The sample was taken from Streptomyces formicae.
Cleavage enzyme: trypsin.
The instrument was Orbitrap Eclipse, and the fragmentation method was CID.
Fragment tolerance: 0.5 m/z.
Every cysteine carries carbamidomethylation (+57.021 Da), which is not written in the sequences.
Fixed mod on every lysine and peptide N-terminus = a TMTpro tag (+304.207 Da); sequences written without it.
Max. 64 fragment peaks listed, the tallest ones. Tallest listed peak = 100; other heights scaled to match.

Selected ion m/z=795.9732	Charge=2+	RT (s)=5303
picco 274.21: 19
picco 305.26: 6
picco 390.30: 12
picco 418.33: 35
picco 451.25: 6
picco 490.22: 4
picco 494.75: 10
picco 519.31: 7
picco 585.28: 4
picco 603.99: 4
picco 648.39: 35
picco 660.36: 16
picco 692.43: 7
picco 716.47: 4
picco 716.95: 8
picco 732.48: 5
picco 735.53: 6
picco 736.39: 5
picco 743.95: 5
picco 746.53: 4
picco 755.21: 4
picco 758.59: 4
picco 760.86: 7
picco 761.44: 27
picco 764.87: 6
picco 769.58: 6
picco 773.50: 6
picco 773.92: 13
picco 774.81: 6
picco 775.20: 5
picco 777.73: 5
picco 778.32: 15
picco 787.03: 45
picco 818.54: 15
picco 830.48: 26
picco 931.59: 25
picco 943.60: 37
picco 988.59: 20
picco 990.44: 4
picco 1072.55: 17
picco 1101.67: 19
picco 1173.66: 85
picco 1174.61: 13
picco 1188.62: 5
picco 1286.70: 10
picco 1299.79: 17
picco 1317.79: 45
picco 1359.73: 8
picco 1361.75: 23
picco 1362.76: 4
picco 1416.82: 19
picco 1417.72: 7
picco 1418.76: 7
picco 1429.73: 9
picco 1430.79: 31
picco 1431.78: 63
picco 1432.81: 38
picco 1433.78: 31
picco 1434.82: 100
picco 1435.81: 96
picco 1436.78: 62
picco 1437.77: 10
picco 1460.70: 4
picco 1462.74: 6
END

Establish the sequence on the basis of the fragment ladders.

Taking the precursor at m/z 795.9732 with its charge of 2+, we get a neutral mass of 1589.932 Da.

The y ions, taken from the C-terminus, build up from water plus a proton (19.018):
y2 274.21: +255.19 = a mass that would fit R + V
y4 490.22: +216.01 = a mass that would fit D + T, or E + S
y6 660.36: +170.14 = a mass that would fit A + V, or G + L/I
y7 773.50: +113.14 = L/I
y8 830.48: +56.98 = G
y9 943.60: +113.12 = L/I
y10 1072.55: +128.95 = E
y11 1173.66: +101.11 = T
From the last y ion to the intact peptide (MH+): 417.28 = L/I with the terminal +304.21

Beginning at a proton (1.007), read the b ions from the N-terminus:
b1 418.33: +417.32 = L/I with the terminal +304.21
b2 519.31: +100.98 = T
b3 648.39: +129.08 = E
b4 761.44: +113.05 = L/I
b5 818.54: +57.10 = G
b6 931.59: +113.05 = L/I
b7 988.59: +57.00 = G
b8 1101.67: +113.08 = L/I
b9 1188.62: +86.95 = S
b10 1317.79: +129.17 = E
b11 1416.82: +99.03 = V
Spacing between the final b ion and MH+ minus water: 156.11 = R

So the match is LTELGLGLSEVR, and its mass works out to 1589.931 Da. The ladders do not distinguish L from I.

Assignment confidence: 0.99
Assigned peaks: y2 at 274.21, y4 at 490.22, y6 at 660.36, y7 at 773.50, y8 at 830.48, y9 at 943.60, y10 at 1072.55, y11 at 1173.66, b1 at 418.33, b2 at 519.31, b3 at 648.39, b4 at 761.44, b5 at 818.54, b6 at 931.59, b7 at 988.59, b8 at 1101.67, b9 at 1188.62, b10 at 1317.79, b11 at 1416.82, y5-H2O at 585.28, b10-H2O at 1299.79, a1 at 390.30, p-H2O 2+ at 787.03, y11 M+1 at 1174.61, b11 M+1 at 1417.72